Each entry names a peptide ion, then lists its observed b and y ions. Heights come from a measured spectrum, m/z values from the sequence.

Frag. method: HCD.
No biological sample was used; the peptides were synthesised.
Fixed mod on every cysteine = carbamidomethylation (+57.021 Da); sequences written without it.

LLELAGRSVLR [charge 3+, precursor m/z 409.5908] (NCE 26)
[
1) 175.119 (2) = y(1)
2) 227.175 (6) = b(2)
3) 344.217 (1) = y(6) 2+
4) 356.218 (1) = b(3)
5) 379.735 (4) = y(7) 2+
6) 436.277 (14) = y(8) 2+
7) 500.799 (100) = y(9) 2+
8) 557.341 (41) = y(10) 2+
]

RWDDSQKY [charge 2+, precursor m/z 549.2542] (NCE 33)
[
1) 182.081 (10) = y(1)
2) 310.176 (30) = y(2)
3) 330.640 (1) = b(5) 2+
4) 343.188 (6) = b(2)
5) 458.215 (22) = b(3)
6) 458.717 (1) = b(7) 2+
7) 525.267 (4) = y(4)
8) 573.242 (83) = b(4)
9) 640.294 (2) = y(5)
10) 660.274 (63) = b(5)
11) 788.332 (100) = b(6)
12) 916.427 (11) = b(7)
13) 941.400 (1) = y(7)
]

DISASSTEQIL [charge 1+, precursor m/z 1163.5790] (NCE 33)
[
1) 132.102 (24) = y(1)
2) 229.118 (76) = b(2)
3) 245.186 (15) = y(2)
4) 316.150 (65) = b(3)
5) 373.245 (14) = y(3)
6) 474.219 (100) = b(5)
7) 561.251 (21) = b(6)
8) 662.299 (15) = b(7)
9) 791.342 (27) = b(8)
10) 919.400 (24) = b(9)
11) 1032.484 (11) = b(10)
]

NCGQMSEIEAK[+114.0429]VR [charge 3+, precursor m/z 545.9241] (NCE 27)
[
1) 175.119 (9) = y(1)
2) 258.666 (1) = y(3) 2+
3) 274.187 (15) = y(2)
4) 275.081 (18) = b(2)
5) 294.185 (6) = y(4) 2+
6) 332.102 (2) = b(3)
7) 358.706 (4) = y(5) 2+
8) 415.248 (10) = y(6) 2+
9) 460.161 (15) = b(4)
10) 516.325 (24) = y(3)
11) 523.285 (5) = y(8) 2+
12) 587.362 (67) = y(4)
13) 588.806 (7) = y(9) 2+
14) 591.201 (14) = b(5)
15) 652.835 (3) = y(10) 2+
16) 678.233 (5) = b(6)
17) 681.346 (11) = y(11) 2+
18) 716.405 (100) = y(5)
19) 761.361 (4) = y(12) 2+
20) 807.276 (30) = b(7)
21) 829.489 (28) = y(6)
22) 920.360 (4) = b(8)
23) 958.532 (9) = y(7)
24) 1045.564 (10) = y(8)
25) 1176.604 (4) = y(9)
]